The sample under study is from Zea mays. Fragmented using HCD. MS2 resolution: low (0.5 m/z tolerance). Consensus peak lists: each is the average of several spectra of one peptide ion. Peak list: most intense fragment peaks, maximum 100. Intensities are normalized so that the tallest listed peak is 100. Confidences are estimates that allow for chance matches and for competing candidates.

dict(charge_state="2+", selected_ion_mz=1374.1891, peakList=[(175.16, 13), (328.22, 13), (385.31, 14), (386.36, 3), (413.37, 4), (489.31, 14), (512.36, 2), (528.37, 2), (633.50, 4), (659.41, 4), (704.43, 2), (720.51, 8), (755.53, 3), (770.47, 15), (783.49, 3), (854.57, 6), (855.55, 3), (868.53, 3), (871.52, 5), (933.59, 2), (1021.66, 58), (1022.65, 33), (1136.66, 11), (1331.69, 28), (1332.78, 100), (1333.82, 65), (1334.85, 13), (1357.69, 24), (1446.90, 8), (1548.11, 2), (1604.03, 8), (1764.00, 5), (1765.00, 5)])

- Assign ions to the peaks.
  175.16,y1 +R
385.31,y3 +PL
633.50,y5 +TF
720.51,y6 +S
1021.66,y9 +GPF
1136.66,y10 +D
1332.78,y12 +PV
1604.03,y15 +GTI
1764.00,y16 +C[Carbamidomethyl]
328.22,b3 +VID
528.37,b5 +LS
871.52,b8 +NND
854.57,b8-NH3
413.37,a4
386.36,y3 isotope
855.55,b8-NH3 isotope
1022.65,y9 isotope
1333.82,y12 isotope
1765.00,y16 isotope

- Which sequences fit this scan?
  VIDLSNNDLC[Carbamidomethyl]GTIPVDGPFSTFPLR
P(correct): 99%

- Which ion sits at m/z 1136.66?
  The ion at m/z 1136.66 is y10, corresponding to the last 10 residues (DGPFSTFPLR), charge 1+.

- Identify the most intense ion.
  m/z 1332.78 is labelled y12, which refers to the last 12 residues (PVDGPFSTFPLR), charge 1+.

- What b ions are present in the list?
  b3, b5 and b8.

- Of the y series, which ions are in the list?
  y1, y3, y5, y6, y9, y10, y12, y15 and y16.